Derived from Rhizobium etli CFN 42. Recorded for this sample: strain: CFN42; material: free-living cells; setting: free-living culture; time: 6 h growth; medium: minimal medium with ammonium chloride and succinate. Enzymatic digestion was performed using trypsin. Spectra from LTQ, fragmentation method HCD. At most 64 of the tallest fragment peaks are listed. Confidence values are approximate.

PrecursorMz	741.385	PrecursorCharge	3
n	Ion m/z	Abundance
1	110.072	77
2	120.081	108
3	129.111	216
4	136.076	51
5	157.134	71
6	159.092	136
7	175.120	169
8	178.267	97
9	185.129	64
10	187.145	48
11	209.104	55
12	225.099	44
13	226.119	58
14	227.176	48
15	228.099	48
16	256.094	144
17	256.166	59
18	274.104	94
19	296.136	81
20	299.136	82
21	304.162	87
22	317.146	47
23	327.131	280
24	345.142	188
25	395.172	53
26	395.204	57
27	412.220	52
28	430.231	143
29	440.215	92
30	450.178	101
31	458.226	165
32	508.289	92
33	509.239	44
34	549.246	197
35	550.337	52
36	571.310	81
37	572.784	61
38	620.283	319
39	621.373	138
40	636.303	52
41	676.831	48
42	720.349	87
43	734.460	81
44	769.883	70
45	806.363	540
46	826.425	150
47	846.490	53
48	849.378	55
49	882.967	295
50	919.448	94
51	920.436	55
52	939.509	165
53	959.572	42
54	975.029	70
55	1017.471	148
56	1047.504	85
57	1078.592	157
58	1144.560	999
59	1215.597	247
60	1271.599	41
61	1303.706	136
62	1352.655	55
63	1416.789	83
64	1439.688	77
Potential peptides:
1. N(+0.98)GTAIILVSHAPGAIWAVC(+57.02)DR 98%
Modifications: deamidation on N1 and carbamidomethylation on C19
Formula: C98H156N28O29S
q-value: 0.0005
Source protein: Polysaccharide ABC transporter, ATP-binding protein (wzt, Q2KC68)
Residues: 207-227
Peaks accounted for: immonium H at 110.07, int. AI-CO at 157.13, immonium W at 159.09, y(1)+ at 175.12, int. AI at 185.13, int. HA at 209.10, int. SH at 225.10, int. APG at 226.12, int. II at 227.18, b(3)-H2O+ at 256.09, b(3)+ at 274.10, int. SHA at 296.14, a(4)+ at 317.15, b(4)-H2O+ at 327.13, b(4)+ at 345.14, y(6)-NH3++ at 395.17, int. VSHA at 395.20, a(5)+ at 430.23, b(5)-H2O+ at 440.22, y(3)+ at 450.18, b(5)+ at 458.23, y(4)+ at 549.25, b(6)+ at 571.31, y(10)++ at 572.78, y(5)+ at 620.28, y(12)++ at 676.83, y(13)++ at 720.35, y(14)++ at 769.88, y(6)+ at 806.36, y(15)++ at 826.43, y(16)++ at 882.97, y(7)+ at 919.45, y(17)++ at 939.51, y(18)++ at 975.03, y(9)+ at 1047.50, b(11)+ at 1078.59, y(10)+ at 1144.56, y(11)+ at 1215.60, b(14)+ at 1303.71, y(12)+ at 1352.66, b(15)+ at 1416.79, y(13)+ at 1439.69